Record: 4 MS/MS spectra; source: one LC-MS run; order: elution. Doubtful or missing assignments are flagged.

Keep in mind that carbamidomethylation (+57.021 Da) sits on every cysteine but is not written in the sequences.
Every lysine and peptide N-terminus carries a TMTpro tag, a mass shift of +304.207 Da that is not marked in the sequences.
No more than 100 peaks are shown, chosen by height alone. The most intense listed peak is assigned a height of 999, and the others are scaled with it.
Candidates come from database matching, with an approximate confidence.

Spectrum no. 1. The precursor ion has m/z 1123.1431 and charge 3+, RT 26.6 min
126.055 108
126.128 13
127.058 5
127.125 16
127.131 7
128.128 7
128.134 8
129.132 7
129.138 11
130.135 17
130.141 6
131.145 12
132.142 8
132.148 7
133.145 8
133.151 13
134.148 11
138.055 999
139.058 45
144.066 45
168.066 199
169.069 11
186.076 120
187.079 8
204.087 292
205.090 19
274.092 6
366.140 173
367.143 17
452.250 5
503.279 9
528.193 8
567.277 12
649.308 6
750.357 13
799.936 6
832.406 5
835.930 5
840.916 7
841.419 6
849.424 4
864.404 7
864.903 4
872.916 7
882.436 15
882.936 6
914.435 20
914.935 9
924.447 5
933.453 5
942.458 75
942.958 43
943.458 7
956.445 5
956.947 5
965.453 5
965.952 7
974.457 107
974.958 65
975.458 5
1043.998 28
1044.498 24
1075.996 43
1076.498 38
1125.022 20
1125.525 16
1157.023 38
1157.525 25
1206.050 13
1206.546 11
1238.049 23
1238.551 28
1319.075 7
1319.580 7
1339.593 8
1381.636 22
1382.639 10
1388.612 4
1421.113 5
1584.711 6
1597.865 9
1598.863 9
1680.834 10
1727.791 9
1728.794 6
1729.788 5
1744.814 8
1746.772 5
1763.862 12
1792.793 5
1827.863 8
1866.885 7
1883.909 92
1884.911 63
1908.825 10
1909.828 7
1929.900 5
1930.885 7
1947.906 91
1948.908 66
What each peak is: nothing assigned
Peptide candidates: unassigned

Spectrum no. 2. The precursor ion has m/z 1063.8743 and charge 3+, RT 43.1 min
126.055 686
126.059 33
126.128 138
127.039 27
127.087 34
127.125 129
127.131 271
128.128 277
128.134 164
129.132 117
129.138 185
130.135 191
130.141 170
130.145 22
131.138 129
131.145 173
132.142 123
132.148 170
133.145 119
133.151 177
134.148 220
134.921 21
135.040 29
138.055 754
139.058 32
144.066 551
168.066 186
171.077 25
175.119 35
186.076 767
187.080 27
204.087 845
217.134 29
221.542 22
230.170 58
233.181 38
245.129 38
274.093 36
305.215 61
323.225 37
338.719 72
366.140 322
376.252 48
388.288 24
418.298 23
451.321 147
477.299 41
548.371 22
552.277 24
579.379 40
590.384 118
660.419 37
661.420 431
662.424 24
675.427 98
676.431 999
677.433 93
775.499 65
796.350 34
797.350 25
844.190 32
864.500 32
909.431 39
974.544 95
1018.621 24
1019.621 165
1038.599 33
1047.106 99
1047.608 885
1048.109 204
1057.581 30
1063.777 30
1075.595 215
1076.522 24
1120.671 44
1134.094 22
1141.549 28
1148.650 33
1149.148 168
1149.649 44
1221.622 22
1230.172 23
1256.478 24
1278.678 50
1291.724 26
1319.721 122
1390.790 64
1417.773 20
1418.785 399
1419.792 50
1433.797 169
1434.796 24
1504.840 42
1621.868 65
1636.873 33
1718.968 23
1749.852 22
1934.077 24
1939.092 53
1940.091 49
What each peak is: 126.128 is reporter, 127.125 is reporter, 127.131 is reporter, 128.128 is reporter, 128.134 is reporter, 129.132 is reporter, 129.138 is reporter, 130.135 is reporter, 130.141 is reporter, 130.145 is reporter, 131.138 is reporter, 131.145 is reporter, 132.142 is reporter, 132.148 is reporter, 133.145 is reporter, 133.151 is reporter, 134.148 is reporter, 138.055 is oxonium HexNAc fragment, 139.058 is oxonium HexNAc fragment isotope, 144.066 is oxonium HexNAc fragment, 168.066 is oxonium HexNAc-2H2O, 186.076 is oxonium HexNAc-H2O, 187.080 is oxonium HexNAc-H2O isotope, 204.087 is oxonium HexNAc, 217.134 is internal-PF-CO, 245.129 is internal-PF, 305.215 is cleaved tag, 338.719 is y3^2, 366.140 is oxonium HexHexNAc, 376.252 is b1, 451.321 is y1, 477.299 is b2, 579.379 is y2, 590.384 is b3, 661.420 is b4, 662.424 is b4 isotope, 676.431 is y3, 677.433 is y3 isotope, 775.499 is y4, 974.544 is b7, 1019.621 is y6, 1047.608 is Y0^2, 1048.109 is Y0^2 isotope, 1057.581 is b8-H2O, 1075.595 is b8, 1120.671 is y7, 1149.148 is Y1^2, 1149.649 is Y1^2 isotope, 1291.724 is a10, 1319.721 is b10, 1390.790 is a11, 1418.785 is b11, 1419.792 is b11 isotope, 1433.797 is y10, 1434.796 is y10 isotope, 1504.840 is y11, 1718.968 is y13
Peptide candidates:
  ATLAPSETPFVPQK + O-linked sugar of composition HexNAc3Hex3 (+1095.397 Da) (site open)	probable, 90%

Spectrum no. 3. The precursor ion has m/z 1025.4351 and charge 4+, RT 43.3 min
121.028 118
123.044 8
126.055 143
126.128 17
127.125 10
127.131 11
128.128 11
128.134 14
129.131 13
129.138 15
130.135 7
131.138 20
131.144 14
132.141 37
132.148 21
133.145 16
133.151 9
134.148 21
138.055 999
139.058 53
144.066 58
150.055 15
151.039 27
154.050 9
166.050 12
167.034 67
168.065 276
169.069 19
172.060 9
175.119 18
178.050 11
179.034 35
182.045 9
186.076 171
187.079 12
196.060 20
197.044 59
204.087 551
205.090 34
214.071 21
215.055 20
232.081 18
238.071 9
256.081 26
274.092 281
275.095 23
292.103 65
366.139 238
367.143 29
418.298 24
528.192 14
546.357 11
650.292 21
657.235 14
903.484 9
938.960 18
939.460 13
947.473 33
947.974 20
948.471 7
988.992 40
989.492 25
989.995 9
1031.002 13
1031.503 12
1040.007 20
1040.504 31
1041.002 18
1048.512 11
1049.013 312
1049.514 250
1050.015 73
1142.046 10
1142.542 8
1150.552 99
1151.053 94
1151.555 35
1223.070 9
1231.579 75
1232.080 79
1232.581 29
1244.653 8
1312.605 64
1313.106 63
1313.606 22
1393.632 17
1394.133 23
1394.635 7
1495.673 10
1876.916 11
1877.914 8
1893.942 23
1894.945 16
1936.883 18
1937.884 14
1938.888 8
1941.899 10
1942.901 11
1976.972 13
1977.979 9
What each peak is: 126.128 is reporter, 127.125 is reporter, 127.131 is reporter, 128.128 is reporter, 128.134 is reporter, 129.131 is reporter, 129.138 is reporter, 130.135 is reporter, 131.138 is reporter, 131.144 is reporter, 132.141 is reporter, 132.148 is reporter, 133.145 is reporter, 133.151 is reporter, 134.148 is reporter, 138.055 is oxonium HexNAc fragment, 139.058 is oxonium HexNAc fragment isotope, 144.066 is oxonium HexNAc fragment, 168.065 is oxonium HexNAc-2H2O, 169.069 is oxonium HexNAc-2H2O isotope, 175.119 is y1, 186.076 is oxonium HexNAc-H2O, 187.079 is oxonium HexNAc-H2O isotope, 204.087 is oxonium HexNAc, 205.090 is oxonium HexNAc isotope, 274.092 is oxonium NeuAc-H2O, 275.095 is oxonium NeuAc-H2O isotope, 292.103 is oxonium NeuAc, 366.139 is oxonium HexHexNAc, 367.143 is oxonium HexHexNAc isotope, 418.298 is b1, 528.192 is oxonium Hex2HexNAc, 546.357 is b2, 650.292 is y5, 657.235 is oxonium HexHexNAcNeuAc, 947.473 is Y0^2, 947.974 is Y0^2 isotope, 948.471 is Y0^2 2nd isotope, 1049.013 is Y1^2, 1049.514 is Y1^2 isotope, 1050.015 is Y1^2 2nd isotope, 1150.552 is Y2^2, 1151.053 is Y2^2 isotope, 1151.555 is Y2^2 2nd isotope, 1231.579 is Y3^2, 1232.080 is Y3^2 isotope, 1232.581 is Y3^2 2nd isotope, 1312.605 is Y4^2, 1313.106 is Y4^2 isotope, 1313.606 is Y4^2 2nd isotope, 1393.632 is Y5^2, 1394.133 is Y5^2 isotope, 1394.635 is Y5^2 2nd isotope, 1893.942 is Y0, 1894.945 is Y0 isotope
Peptide candidates:
  LQNNENN[Glycan:HexNAc4Hex5NeuAc2]ISCVER	probable, 90%

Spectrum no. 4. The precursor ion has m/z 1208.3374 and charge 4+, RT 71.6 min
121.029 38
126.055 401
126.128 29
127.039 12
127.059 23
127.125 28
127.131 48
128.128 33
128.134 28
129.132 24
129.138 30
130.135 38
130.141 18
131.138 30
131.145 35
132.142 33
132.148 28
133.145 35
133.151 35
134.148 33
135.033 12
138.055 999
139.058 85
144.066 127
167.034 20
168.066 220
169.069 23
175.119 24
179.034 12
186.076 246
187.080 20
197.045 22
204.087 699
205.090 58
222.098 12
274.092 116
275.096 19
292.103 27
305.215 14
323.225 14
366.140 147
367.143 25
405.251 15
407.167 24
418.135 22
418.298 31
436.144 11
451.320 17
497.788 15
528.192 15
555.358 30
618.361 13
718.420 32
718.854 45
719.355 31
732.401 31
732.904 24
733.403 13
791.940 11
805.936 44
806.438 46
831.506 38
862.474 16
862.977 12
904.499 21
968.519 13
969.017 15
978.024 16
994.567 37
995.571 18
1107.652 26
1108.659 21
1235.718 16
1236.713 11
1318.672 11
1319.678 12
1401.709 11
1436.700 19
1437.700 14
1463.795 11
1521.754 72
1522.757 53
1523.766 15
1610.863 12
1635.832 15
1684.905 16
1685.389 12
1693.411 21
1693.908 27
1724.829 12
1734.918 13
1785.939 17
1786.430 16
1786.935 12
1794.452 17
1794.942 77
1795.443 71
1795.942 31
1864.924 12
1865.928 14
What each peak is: nothing assigned
Peptide candidates: unidentified

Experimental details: The biological material was derived from Homo sapiens. Glycoproteomic profiling of human aortic valve leaflets to study extracellular matrix and proteoglycan (hyalectan) remodeling in calcific aortic valve disease. Control valves from transplant donors were compared with noncalcified and calcified regions of diseased valves, multiplexed by TMTpro labelling with a pooled reference channel. Proteins were digested with trypsin. Instrument: Orbitrap Ascend, HCD.